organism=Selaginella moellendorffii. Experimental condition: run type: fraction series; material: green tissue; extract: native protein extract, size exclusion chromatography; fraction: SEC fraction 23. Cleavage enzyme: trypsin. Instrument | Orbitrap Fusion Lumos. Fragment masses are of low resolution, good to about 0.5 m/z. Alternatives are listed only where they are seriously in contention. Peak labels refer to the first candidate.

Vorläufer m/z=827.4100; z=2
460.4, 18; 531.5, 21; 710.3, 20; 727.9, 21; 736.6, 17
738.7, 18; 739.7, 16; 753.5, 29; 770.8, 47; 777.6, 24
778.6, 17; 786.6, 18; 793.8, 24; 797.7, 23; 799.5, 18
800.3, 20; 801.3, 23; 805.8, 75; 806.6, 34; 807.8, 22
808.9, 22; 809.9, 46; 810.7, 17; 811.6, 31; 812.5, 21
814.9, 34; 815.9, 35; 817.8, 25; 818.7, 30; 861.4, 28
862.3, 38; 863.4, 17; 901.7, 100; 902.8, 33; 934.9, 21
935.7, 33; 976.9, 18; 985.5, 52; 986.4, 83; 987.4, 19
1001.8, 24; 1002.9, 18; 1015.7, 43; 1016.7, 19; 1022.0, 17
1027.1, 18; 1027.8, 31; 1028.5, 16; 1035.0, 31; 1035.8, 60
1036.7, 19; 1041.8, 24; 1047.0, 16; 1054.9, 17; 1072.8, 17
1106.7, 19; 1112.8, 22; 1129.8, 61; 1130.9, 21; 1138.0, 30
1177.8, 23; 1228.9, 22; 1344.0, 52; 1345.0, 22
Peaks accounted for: 460.4 y3 +WVR | 531.5 y4 +A | 901.7 y7 +PSW | 1015.7 y8 +N | 1129.8 y9 +N | 1228.9 y10 +V | 1344.0 y11 +D | 770.8 y13^2 +PV | 753.5 b7 | 786.6 y6-18 | 736.6 b7-17 | 1106.7 b10-17 | 818.7 precursor-18^2 | 902.8 y7+i | 1016.7 y8+i | 1130.9 y9+i | 1345.0 y11+i
Leading candidate: NPVDVNNPSWAWVR
Probability: 0.99
Also possible: nothing close
Molecular formula: C75H108N22O21; Calculated mass: 1652.8059 Da; Precursor error: -0.3 ppm; Cleavages seen: 8 of 13; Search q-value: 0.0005; Protein's organism: Selaginella moellendorffii; Observed mass: 1652.805 Da; Order not shown by the fragments: P2-V3, P8-W10, W12-R14